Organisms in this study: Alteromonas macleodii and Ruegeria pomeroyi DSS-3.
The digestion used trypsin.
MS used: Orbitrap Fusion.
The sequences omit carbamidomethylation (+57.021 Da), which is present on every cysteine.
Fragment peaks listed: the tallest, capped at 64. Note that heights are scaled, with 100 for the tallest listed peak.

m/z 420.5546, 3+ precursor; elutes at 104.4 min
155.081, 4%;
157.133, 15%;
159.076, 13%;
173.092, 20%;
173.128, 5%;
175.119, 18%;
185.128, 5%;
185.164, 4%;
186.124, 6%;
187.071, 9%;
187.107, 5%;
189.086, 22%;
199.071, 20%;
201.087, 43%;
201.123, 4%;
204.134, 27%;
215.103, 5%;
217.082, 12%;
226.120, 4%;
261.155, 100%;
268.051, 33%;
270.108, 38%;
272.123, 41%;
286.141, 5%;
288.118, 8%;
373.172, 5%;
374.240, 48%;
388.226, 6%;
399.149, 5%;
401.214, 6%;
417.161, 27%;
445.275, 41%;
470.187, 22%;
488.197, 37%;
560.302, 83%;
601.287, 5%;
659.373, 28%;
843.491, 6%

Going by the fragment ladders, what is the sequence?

The precursor's neutral mass is 1258.642 Da, given m/z 420.5546 and charge 3+.

y ladder from the C-terminus, baseline water + proton = 19.018:
y2 204.134: +185.116 = possibly G + K
y3 261.155: +57.021 = G
y4 374.240: +113.085 = L/I
y5 445.275: +71.035 = A
y6 560.302: +115.027 = D
y7 659.373: +99.071 = V
y9 843.491: +184.118 = possibly A + L/I
From: last y ion; to: whole peptide (MH+); difference: 416.16 = a gap, not read here

b ladder from the N-terminus, baseline proton = 1.007:
b2 217.082: +216.075 = possibly D + T, or E + S
b3 288.118: +71.036 = A
b4 417.161: +129.043 = E
b5 488.197: +71.036 = A
b6 601.287: +113.090 = L/I

So far the sequence reads [216.075 Da]AEALVDALG[185.116 Da], with masses in place of the unread parts. L = Leu or Ile.

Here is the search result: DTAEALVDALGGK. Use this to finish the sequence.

DT accounts for the 216.075 gap (calc. 216.075).
GK accounts for the 185.116 gap (calc. 185.116).
Calculated mass 1258.640 Da; observed 1258.642 Da.

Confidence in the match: 99%
Peaks accounted for: 155.081 (internal-TA-H2O), 157.133 (internal-AL-CO), 159.076 (internal-DA-CO), 173.092 (internal-TA), 185.128 (internal-AL), 186.124 (y2-H2O), 187.071 (internal-DA), 187.107 (y2-NH3), 189.086 (a2), 199.071 (b2-H2O), 201.087 (internal-AE), 204.134 (y2), 215.103 (internal-VD), 217.082 (b2), 261.155 (y3), 270.108 (b3-H2O), 272.123 (internal-AEA), 286.141 (internal-VDA), 288.118 (b3), 373.172 (internal-TAEA), 374.240 (y4), 399.149 (b4-H2O), 417.161 (b4), 445.275 (y5), 470.187 (b5-H2O), 488.197 (b5), 560.302 (y6), 601.287 (b6), 659.373 (y7), 843.491 (y9)